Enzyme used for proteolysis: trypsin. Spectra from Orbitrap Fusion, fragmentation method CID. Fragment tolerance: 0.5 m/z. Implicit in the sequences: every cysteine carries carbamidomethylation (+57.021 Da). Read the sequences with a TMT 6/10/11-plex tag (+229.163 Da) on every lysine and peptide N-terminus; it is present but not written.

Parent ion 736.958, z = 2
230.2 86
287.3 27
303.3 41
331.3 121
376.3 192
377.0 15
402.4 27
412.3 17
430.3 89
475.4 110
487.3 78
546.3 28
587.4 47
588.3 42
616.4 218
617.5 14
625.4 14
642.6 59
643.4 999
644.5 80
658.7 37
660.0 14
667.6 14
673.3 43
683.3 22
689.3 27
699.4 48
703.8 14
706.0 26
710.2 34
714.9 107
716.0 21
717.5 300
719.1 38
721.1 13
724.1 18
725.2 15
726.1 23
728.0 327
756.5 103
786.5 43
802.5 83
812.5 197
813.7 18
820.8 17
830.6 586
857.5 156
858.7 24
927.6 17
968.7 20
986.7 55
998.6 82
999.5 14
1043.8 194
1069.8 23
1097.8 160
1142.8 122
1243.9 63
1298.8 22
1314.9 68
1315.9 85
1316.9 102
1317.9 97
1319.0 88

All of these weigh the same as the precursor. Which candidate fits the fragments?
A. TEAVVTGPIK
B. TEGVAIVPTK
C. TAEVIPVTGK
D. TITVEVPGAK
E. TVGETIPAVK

Best fit: E

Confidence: confident, 99%
Fragment annotation:
mz,ion
303.3,a1+
331.3,b1+
376.3,y1+
402.4,a2+
430.3,b2+
475.4,y2+
487.3,b3+
546.3,y3+
616.4,b4+
617.5,b4+ M+1
643.4,y4+
644.5,y4+ M+1
699.4,b5-H2O+
717.5,b5+
728.0,parent-H2O++
756.5,y5+
802.5,a6+
812.5,b6-H2O+
830.6,b6+
857.5,y6+
858.7,y6+ M+1
927.6,b7+
968.7,y7-H2O+
986.7,y7+
998.6,b8+
999.5,b8+ M+1
1043.8,y8+
1097.8,b9+
1142.8,y9+